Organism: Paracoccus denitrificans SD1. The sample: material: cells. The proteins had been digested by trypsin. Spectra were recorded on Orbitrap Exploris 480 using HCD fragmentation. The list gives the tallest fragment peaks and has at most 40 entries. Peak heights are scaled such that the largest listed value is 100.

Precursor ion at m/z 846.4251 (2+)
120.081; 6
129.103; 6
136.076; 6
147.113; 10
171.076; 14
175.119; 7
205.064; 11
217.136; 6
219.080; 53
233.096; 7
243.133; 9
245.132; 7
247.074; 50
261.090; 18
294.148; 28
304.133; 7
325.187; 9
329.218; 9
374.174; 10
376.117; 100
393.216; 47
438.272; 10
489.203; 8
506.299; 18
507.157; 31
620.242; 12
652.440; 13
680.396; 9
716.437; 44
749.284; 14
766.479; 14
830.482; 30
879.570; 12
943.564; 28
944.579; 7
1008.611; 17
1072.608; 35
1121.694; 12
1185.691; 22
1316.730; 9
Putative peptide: DMEMLEINPLIVM[Oxidation]K (firm)
Modifications: oxidation on M13 | Elemental formula: C73H126N16O23S3 | Calculated monoisotopic mass: 1690.8344 Da | Precursor error: +0.7 ppm | Intensity explained: 90% | Backbone bonds with an ion: 11 of 13 | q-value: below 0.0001 | Neutral mass: 1690.836 Da | Stretches of unproven order: D1-M2, P9-L10
Peak annotations: 147.113 is y1 +K, 294.148 is y2 +M[Oxidation], 393.216 is y3 +V, 506.299 is y4 +I, 716.437 is y6 +PL, 830.482 is y7 +N, 943.564 is y8 +I, 1072.608 is y9 +E, 1185.691 is y10 +L, 1316.730 is y11 +M, 247.074 is b2 +DM, 376.117 is b3 +E, 507.157 is b4 +M, 620.242 is b5 +L, 749.284 is b6 +E, 129.103 is y1-18, 329.218 is y3-64, 652.440 is y6-64, 766.479 is y7-64, 879.570 is y8-64, 1008.611 is y9-64, 1121.694 is y10-64, 219.080 is a2, 217.136 is int(ML-28), 233.096 is int(ME-28), 243.133 is int(LE), 245.132 is int(ML), 261.090 is int(ME), 325.187 is int(INP), 374.174 is int(EML), 438.272 is int(INPL)